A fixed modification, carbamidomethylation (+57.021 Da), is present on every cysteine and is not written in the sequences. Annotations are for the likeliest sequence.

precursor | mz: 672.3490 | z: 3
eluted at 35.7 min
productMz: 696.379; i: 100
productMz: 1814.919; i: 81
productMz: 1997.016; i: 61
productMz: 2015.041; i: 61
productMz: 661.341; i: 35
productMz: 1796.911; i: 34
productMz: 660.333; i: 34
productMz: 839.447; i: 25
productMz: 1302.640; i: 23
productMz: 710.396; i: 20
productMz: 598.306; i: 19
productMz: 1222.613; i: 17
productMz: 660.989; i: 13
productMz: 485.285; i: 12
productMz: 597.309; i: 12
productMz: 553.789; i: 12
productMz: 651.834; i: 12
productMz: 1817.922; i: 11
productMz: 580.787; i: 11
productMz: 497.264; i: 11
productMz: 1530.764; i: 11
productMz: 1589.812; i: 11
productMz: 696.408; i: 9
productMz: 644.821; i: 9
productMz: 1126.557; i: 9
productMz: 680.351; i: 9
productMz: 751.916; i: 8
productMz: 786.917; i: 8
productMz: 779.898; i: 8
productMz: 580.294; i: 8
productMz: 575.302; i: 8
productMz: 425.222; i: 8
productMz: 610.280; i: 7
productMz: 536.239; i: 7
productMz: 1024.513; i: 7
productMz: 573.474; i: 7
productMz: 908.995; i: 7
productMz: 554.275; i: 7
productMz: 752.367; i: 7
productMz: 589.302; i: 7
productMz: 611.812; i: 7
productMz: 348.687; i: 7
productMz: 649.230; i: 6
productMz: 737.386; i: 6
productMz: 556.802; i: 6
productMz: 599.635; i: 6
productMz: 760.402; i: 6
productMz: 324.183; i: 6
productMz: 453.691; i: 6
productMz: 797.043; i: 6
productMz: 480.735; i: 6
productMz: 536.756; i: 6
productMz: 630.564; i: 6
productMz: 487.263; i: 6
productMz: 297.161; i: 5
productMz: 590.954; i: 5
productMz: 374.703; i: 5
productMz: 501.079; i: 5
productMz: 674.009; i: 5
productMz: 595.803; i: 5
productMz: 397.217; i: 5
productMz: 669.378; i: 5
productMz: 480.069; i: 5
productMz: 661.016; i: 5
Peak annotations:
| m/z | ion |
|---|---|
| 425.222 | y3 |
| 597.309 | y5 |
| 710.396 | y6 |
| 1024.513 | y9 |
| 1222.613 | y11 |
| 611.812 | y11++ |
| 660.333 | y12++ |
| 1530.764 | y14 |
| 1814.919 | y16 |
| 485.285 | b4 |
| 696.379 | b6 |
| 348.687 | b6++ |
| 397.217 | b7++ |
| 553.789 | b10++ |
| 589.302 | b11++ |
| 760.402 | b14++ |
| 554.275 | y10-H2O++ |
| 1302.640 | y12-NH3 |
| 651.834 | y12-NH3++ |
| 1796.911 | y16-H2O |
| 487.263 | b9-H2O++ |
| 580.294 | b11-H2O++ |
| 580.787 | b11-NH3++ |
| 644.821 | b12-NH3++ |
| 786.917 | b15-H2O++ |
| 2015.041 | parent |
| 610.280 | int(PPTDAQ) |
Best match: TVQRPNPPTDAQLTAFMK - confident, 99%
Modified residues: none; Calculated monoisotopic mass: 2014.0306 Da; Bond coverage: 11 of 17; From protein: Parvulin-like PPIase (CCNA_01971, A0A0H3C975); Taxon: Caulobacter vibrioides; Specificity: one end was not made by the enzyme; Order not shown by the fragments: T1-V2, Q3-R4, P5-N6, P8-T9, F16-K18

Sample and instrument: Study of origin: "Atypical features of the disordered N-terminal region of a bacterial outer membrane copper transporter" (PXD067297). Source species: Caulobacter vibrioides NA1000. Experimental condition: strain: NA1000; medium: PYE. Protease used: trypsin. Instrument of acquisition: timsTOF Pro.